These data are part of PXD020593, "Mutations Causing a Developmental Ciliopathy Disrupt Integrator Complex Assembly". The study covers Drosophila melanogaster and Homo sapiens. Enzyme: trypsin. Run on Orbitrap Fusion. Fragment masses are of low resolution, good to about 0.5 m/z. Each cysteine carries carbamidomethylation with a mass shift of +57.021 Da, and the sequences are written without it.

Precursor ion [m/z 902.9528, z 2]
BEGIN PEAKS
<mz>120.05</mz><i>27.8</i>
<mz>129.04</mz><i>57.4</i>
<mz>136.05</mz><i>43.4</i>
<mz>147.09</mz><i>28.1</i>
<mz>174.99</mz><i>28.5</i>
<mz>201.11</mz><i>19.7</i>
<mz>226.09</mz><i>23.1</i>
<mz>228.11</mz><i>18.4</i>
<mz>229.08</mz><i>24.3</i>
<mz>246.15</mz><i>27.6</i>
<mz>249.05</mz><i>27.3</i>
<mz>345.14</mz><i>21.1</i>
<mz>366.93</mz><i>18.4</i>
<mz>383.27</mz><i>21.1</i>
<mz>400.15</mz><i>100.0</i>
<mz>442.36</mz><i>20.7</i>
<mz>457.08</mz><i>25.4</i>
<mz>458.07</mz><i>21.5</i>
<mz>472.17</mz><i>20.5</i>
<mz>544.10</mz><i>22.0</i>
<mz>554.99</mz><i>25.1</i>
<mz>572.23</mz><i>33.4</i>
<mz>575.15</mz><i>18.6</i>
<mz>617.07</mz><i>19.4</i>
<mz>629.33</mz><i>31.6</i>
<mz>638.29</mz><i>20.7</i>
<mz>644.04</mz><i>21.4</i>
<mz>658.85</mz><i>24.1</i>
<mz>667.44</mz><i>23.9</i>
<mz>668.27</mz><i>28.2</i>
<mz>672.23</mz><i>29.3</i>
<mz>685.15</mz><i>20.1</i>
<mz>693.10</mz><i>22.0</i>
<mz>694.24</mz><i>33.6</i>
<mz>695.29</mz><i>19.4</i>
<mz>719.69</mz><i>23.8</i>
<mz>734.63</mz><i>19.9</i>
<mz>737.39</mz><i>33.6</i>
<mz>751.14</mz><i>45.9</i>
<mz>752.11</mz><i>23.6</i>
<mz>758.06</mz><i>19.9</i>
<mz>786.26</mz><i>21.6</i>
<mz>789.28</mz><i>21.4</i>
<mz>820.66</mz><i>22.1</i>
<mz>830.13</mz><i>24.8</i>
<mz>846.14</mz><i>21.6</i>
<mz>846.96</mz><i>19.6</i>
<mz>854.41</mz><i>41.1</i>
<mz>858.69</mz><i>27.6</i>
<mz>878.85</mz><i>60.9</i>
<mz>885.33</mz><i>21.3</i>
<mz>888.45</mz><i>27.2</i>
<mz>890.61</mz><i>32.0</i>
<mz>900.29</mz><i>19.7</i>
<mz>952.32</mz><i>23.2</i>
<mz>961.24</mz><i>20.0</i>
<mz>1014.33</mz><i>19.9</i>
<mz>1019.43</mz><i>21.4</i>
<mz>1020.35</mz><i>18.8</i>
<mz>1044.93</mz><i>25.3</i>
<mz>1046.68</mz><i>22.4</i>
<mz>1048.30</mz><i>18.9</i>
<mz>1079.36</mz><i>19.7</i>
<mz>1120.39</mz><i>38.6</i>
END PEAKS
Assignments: 129.04 y(1)-H2O, 136.05 imm Y, 147.09 y(1), 201.11 a(2), 228.11 y(2)-H2O, 229.08 b(2), 246.15 y(2), 400.15 y(4), 572.23 b(5), 668.27 b(6)-NH3, 685.15 b(6), 786.26 b(7), 885.33 b(8), 1014.33 b(9), 1019.43 y(9), 1120.39 y(10)
Candidates: {"LDDNNITVEEYVPGVK": 0.99}
Mods: none | Formula: C79H125N19O29 | Share of listed intensity explained: 30% | Bond coverage: 9 of 15 | Observed mass: 1803.891 Da